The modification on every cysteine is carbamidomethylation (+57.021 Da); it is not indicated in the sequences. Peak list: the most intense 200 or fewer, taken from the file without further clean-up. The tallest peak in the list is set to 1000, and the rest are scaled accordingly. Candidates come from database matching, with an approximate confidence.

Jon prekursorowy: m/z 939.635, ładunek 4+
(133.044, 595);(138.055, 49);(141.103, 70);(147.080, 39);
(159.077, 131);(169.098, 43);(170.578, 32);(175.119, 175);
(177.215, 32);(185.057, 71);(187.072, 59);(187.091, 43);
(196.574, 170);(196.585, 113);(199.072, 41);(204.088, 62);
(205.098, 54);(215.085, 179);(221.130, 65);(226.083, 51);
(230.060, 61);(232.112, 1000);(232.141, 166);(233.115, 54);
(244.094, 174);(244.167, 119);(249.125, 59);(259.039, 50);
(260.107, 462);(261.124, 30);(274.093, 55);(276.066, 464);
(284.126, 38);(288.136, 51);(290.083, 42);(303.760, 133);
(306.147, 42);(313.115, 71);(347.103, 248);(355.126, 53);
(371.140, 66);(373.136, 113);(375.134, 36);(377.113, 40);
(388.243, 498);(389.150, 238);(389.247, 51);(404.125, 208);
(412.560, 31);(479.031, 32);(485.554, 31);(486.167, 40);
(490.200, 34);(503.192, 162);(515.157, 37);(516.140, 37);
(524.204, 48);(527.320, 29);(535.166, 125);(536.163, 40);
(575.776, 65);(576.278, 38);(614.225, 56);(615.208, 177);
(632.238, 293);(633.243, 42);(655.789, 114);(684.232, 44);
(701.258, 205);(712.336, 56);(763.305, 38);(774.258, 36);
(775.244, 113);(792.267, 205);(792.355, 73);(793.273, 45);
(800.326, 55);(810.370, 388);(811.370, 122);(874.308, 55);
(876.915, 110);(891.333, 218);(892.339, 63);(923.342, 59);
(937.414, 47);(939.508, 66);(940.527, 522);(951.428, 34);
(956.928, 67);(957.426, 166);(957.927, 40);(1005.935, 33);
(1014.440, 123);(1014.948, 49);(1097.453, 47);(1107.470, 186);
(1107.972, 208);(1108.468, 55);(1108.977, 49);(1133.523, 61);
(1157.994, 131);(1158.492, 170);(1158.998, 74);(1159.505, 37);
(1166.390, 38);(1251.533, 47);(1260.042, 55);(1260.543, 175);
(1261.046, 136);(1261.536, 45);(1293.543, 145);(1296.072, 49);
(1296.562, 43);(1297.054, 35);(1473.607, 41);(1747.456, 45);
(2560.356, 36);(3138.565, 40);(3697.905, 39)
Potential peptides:
#1 CVENECVCDAGFTGEDCSELICPKDCFDRGR	almost certain, 99%
PTMs: only the fixed ones
Formula: C149H231N45O57S6
Theoretical neutral mass: 3754.4885 Da
Matched intensity: 72%
Cleavages seen: 20 of 30
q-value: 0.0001
From protein: Tenascin (TNC, A0A3Q2HD92)
Location: 294-324
Protein's organism: Equus caballus
Neutral mass: 3754.511 Da
Stretches of unproven order: C1-V2, C8-D9, G11-F12, G14-E15, S18-L20, P23-D25, C26-D28
Annotated peaks:
mz,ion
175.119,y1
232.141,y2
388.243,y3
810.370,y6
575.776,y9^2
655.789,y10^2
712.336,y11^2
876.915,y14^2
956.928,y15^2
1014.440,y16^2
1107.470,y18^2
1157.994,y19^2
1260.042,y21^2
260.107,b2
389.150,b3
503.192,b4
632.238,b5
792.267,b6
891.333,b7
1166.390,b9
792.355,y6-H2O
1133.523,y9-NH3
1293.543,y10-NH3
1005.935,y16-NH3^2
1251.533,y21-NH3^2
1473.607,y25-H2O^2
371.140,b3-H2O
486.167,b4-NH3
614.225,b5-H2O
615.208,b5-NH3
774.258,b6-H2O
775.244,b6-NH3
874.308,b7-NH3
133.044,a1
232.112,a2
159.077,int(TG)
187.072,int(DA)
205.098,int(GF)
221.130,int(FT-CO)
226.083,int(EN-H2O)
244.094,int(EN)
249.125,int(FT)
276.066,int(CD)
288.136,int(GFT-H2O)
290.083,int(EC)
306.147,int(GFT)
347.103,int(CDA)
355.126,int(ENE-H2O)
373.136,int(ENE)
375.134,int(VCD)
377.113,int(CSE)
404.125,int(NEC)
490.200,int(CSEL)
535.166,int(CVCD)
763.305,int(PKDCFD)
233.115,a2 isotope
389.247,y3 isotope
576.278,y9^2 isotope
633.243,b5 isotope
793.273,b6 isotope
811.370,y6 isotope
892.339,b7 isotope
1014.948,y16^2 isotope
1107.972,y18^2 isotope
1108.468,y18^2 2nd isotope
1108.977,y18^2 3rd isotope
1158.492,y19^2 isotope
1158.998,y19^2 2nd isotope
1159.505,y19^2 3rd isotope

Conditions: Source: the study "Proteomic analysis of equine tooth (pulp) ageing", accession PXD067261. Sample: Equus caballus. Recorded for this sample: material: dental pulp of cheek tooth; extract: guanidine hydrochloride extract. The protease here was trypsin. Instrument = Q Exactive HF.